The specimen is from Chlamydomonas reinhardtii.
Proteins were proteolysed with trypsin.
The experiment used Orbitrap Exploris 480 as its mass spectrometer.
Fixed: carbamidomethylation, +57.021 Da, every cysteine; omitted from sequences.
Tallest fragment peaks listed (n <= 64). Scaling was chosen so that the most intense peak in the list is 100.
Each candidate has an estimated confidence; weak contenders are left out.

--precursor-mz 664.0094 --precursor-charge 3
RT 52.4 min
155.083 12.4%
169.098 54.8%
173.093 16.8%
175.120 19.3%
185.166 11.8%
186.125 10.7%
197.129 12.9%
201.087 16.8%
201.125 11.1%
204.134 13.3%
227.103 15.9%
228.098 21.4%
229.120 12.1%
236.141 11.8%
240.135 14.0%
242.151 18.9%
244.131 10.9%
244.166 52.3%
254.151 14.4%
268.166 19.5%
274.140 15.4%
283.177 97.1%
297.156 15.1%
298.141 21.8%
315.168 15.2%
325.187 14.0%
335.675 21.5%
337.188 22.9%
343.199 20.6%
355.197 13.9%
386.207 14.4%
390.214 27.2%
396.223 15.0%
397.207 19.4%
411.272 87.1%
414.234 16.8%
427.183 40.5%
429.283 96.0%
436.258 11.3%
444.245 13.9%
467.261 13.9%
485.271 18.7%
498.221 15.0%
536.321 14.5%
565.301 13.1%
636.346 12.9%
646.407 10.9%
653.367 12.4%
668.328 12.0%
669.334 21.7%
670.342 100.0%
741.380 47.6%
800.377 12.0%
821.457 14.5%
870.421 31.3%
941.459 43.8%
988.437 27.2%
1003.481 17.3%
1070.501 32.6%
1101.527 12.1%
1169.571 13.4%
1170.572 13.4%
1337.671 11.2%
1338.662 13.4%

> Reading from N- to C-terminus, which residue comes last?
Lysine (K).

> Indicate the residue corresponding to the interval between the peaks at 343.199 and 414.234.
Observed difference: 71.035. Matching residue: alanine (A). Residue mass: 71.037.

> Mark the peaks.
  240.135 int. AAP
  242.151 b3
  244.131 int. TAA
  244.166 y2
  268.166 int. PAV
  298.141 int. EAP
  325.187 b4-H2O
  335.675 y6²⁺
  337.188 int. APAP
  343.199 b4
  355.197 y3-H2O
  396.223 b5-H2O
  397.207 int. PAVE
  414.234 b5
  427.183 int. EAPE
  436.258 int. PAPAV
  444.245 y4
  467.261 b6-H2O
  485.271 b6
  565.301 int. PAPAVE
  653.367 b8
  669.334 y13²⁺
  670.342 y6
  741.380 y7
  821.457 b10
  870.421 y8
  941.459 y9
  1070.501 y10
  1169.571 y11
  1170.572 y11 M+1
  1337.671 y13

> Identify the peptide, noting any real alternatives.
AAVTAAPAPAVEAEAPEAEPK
Confidence in the match: very high
Not ruled out: nothing close

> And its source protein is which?
Uncharacterized protein (CHLRE_10g430000v5, A0A2K3D9T6), residues 91 to 111.